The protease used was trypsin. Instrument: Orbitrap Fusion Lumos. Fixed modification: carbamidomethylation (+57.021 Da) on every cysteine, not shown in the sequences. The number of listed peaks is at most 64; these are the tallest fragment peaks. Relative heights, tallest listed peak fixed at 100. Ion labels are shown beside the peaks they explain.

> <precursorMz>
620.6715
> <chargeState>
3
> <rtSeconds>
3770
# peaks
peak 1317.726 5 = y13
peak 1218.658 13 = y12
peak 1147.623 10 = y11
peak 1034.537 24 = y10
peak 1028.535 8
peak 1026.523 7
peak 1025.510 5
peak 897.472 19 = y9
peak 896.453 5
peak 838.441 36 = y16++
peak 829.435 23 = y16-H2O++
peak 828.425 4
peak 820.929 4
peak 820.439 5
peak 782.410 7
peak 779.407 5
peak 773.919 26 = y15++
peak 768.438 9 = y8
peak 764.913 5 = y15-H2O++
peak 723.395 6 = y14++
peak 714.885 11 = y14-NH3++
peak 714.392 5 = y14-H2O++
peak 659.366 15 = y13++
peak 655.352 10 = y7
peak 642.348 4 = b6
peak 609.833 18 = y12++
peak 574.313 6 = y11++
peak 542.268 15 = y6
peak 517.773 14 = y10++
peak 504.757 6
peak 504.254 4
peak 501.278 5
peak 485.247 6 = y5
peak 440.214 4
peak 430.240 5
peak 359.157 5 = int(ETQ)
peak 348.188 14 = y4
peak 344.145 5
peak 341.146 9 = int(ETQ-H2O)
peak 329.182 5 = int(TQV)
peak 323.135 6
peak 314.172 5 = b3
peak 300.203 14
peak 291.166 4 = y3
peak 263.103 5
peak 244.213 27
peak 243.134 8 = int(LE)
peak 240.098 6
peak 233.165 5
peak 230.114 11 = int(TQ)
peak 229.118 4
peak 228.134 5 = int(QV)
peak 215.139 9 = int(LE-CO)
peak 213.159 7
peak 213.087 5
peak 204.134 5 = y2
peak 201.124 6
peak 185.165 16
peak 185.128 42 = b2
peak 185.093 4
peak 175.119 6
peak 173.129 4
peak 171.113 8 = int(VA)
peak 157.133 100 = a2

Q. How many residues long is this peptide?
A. It has 18 residues.

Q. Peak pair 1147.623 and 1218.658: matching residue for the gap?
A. The spacing comes out at 71.035. That corresponds to alanine (A), residue mass 71.037.

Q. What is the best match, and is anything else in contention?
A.
1) ALETQVALHELLGHGSGK 0.99

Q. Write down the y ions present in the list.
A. y2, y3, y4, y5, y6, y7, y8, y9, y10, y11, y12, y13, y14, y15 and y16.

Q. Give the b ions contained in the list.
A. b2, b3 and b6.

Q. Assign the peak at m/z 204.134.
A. m/z 204.134 represents y2, namely the last 2 residues (GK), charge 1+.